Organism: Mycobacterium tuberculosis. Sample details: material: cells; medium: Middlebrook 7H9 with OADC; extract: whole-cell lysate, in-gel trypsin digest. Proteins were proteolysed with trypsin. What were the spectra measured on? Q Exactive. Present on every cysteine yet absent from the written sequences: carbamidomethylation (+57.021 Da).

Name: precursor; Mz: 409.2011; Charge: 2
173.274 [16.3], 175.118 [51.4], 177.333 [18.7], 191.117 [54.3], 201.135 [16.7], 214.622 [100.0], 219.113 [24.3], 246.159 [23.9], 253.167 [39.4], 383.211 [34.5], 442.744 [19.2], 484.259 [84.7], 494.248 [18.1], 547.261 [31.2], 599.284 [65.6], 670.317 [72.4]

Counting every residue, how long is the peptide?
Number of residues: 7.

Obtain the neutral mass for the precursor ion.
Evaluating 2 × (m/z − 1.00728) gives 816.388 Da.

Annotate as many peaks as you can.
175.118: y1; 246.159: y2; 383.211: y3; 484.259: y4; 599.284: y5; 670.317: y6; 219.113: b2; 191.117: a2

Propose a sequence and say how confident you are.
FADTHAR
Certainty: confident, 99%

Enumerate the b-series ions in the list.
b2.